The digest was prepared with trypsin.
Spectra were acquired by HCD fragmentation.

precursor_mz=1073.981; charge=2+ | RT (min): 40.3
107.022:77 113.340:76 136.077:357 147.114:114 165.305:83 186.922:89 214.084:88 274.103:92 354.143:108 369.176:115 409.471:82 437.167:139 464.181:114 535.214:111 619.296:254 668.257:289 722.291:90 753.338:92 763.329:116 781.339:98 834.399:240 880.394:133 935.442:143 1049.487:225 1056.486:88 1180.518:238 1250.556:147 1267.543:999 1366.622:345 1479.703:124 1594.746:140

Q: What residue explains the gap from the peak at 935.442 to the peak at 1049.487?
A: Measured gap 114.045 versus residue mass 114.043: a match to asparagine (N).

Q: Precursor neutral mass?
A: That works out to 2145.947 Da: (m/z − 1.00728) × 2.

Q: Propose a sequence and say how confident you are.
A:
  SGSYSADLVSMNTSQEDVEK, 99%

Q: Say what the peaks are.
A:
147.114 y1
619.296 y5
834.399 y7
935.442 y8
1049.487 y9
1180.518 y10
1267.543 y11
1366.622 y12
1479.703 y13
1594.746 y14
668.257 b7
781.339 b8
880.394 b9
214.084 b3-H2O
464.181 b5-H2O
535.214 b6-H2O
763.329 b8-H2O
274.103 SAD internal
437.167 YSAD internal
136.077 imm. Y

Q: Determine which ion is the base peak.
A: The ion observed at m/z 1267.543 is y11. It represents the last 11 residues (SMNTSQEDVEK), charge 1+.

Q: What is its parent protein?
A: Folylpolyglutamate synthase (MET7, Q08645), residues 463 to 482.

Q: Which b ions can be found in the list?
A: b7, b8 and b9.

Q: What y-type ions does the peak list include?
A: y1, y5, y7, y8, y9, y10, y11, y12, y13 and y14.